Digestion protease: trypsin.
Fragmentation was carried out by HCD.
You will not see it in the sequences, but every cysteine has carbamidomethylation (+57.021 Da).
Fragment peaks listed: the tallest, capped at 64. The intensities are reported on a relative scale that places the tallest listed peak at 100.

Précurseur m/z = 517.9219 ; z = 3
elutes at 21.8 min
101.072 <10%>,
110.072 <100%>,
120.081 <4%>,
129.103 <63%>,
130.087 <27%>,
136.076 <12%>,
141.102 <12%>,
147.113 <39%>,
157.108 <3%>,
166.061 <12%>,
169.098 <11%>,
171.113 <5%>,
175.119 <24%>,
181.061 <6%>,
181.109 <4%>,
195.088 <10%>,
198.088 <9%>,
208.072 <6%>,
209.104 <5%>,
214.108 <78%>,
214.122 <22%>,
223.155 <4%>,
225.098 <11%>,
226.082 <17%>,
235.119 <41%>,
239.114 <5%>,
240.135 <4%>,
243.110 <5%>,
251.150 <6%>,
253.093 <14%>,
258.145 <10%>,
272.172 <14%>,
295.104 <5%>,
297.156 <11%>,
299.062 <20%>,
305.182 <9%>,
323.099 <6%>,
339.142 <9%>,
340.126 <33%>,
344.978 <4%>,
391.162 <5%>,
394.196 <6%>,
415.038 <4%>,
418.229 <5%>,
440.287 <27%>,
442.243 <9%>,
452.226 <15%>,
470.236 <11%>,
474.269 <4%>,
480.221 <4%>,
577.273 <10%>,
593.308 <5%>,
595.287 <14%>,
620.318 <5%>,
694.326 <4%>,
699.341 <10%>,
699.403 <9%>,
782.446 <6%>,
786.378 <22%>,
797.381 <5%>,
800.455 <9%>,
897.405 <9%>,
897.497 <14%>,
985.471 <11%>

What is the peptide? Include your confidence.
QNNLPAQSGSHAAEK
Estimated probability: 99%

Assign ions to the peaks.
110.072  imm(H)
129.103  y1-H2O
147.113  y1
340.126  b3-NH3
130.087  y1-NH3
786.378  y8
226.082  b2-NH3
452.226  b4-H2O
225.098  b2-H2O
985.471  y10
470.236  b4
297.156  internal PAQ
699.341  y7
258.145  y2-H2O
101.072  a1
897.405  y9-NH3
339.142  b3-H2O
442.243  a4
418.229  y4
620.318  b6-H2O
243.110  b2
694.326  b14-H2O^2+

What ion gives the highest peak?
The ion observed at m/z 110.072 is imm(H). It represents the immonium ion of histidine.

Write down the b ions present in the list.
b2 and b4.

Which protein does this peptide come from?
Ankyrin repeat domain-containing protein 27 (ANKRD27, Q96NW4, Homo sapiens), residues 983 to 997.

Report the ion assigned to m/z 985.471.
m/z 985.471, ion y10, the last 10 residues (AQSGSHAAEK), charge 1+.